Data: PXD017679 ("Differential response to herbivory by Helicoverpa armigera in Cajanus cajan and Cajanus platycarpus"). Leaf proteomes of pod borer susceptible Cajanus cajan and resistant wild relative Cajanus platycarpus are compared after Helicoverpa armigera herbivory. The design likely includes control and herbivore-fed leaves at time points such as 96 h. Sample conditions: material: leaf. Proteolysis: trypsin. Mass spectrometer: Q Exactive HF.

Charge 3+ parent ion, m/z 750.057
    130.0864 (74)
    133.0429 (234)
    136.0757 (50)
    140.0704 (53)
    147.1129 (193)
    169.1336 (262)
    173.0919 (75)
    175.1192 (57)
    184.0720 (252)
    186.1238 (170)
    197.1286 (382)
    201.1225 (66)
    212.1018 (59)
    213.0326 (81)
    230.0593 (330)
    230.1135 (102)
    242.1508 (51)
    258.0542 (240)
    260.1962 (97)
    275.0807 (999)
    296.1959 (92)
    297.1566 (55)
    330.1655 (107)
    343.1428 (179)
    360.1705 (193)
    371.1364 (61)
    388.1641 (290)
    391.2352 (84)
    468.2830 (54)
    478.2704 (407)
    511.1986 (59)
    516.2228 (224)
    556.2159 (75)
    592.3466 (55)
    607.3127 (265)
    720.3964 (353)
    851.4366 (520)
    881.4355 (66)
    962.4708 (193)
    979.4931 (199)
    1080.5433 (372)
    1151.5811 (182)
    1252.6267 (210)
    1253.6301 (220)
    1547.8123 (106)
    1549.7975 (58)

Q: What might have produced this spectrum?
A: C[Carbamidomethyl]NIQGKPVVTATQMLESMIK [99%]

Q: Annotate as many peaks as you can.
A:
mz,ion
130.0864,y1-NH3
133.0429,a1
147.1129,y1
169.1336,internal PV-CO
173.0919,internal TA
186.1238,internal GK
197.1286,internal PV
201.1225,internal VT
212.1018,internal TQ-H2O
230.1135,internal TQ
242.1508,internal IQ
258.0542,b2-NH3
260.1962,y2
275.0807,b2
296.1959,internal PVV
330.1655,internal LES
360.1705,a3
371.1364,b3-NH3
388.1641,b3
391.2352,y3
468.2830,internal PVVTA
478.2704,y4
516.2228,b4
556.2159,b5-NH3
607.3127,y5
720.3964,y6
851.4366,y7
962.4708,y8-NH3
979.4931,y8
1080.5433,y9
1151.5811,y10
1252.6267,y11
1253.6301,y11 iso1
1547.8123,y14